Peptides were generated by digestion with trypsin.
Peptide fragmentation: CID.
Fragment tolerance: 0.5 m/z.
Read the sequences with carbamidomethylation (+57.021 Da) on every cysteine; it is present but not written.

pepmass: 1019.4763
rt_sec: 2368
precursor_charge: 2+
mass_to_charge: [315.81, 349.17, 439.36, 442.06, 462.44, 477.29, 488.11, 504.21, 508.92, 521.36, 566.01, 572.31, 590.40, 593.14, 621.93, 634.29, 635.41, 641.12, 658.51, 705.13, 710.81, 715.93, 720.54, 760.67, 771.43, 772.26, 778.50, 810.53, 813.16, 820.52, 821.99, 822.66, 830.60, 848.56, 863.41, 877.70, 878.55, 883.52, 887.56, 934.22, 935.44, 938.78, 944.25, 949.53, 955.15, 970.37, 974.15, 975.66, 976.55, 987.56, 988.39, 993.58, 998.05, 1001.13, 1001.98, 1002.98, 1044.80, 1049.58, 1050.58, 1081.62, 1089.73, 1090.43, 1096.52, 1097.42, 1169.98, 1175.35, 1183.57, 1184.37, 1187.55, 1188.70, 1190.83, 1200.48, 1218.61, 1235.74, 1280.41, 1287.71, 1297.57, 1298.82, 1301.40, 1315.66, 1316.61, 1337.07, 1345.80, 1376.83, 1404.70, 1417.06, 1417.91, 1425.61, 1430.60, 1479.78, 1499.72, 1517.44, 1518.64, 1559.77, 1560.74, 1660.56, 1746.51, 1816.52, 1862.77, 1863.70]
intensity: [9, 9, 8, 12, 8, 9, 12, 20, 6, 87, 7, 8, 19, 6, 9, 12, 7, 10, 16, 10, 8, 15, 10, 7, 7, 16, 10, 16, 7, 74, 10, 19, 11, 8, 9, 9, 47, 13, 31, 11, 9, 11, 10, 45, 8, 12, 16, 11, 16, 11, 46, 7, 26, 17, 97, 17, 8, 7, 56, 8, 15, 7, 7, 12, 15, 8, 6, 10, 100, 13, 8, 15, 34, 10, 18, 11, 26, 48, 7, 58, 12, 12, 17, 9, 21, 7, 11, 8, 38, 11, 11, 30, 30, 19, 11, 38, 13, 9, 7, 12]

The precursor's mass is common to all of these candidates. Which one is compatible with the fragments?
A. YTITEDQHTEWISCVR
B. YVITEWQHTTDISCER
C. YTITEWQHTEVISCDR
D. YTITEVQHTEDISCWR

YTITEDQHTEWISCVR, labeled A. In terms of matched b and y ions, the counts are 20 for A, 2 for B, 8 for C and 9 for D.

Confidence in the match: 0.99
Annotation: 521.36: y_4; 590.40: b_5-H2O; 634.29: y_5; 658.51: y_10++; 715.93: y_11++; 771.43: y_12-H2O++; 820.52: y_6; 878.55: y_14-H2O++; 887.56: y_14++; 949.53: y_7; 988.39: b_8; 1050.58: y_8; 1187.55: y_9; 1188.70: y_9 isotope; 1218.61: b_10; 1315.66: y_10; 1316.61: y_10 isotope; 1404.70: b_11; 1430.60: y_11; 1499.72: b_12-H2O; 1559.77: y_12; 1560.74: y_12 isotope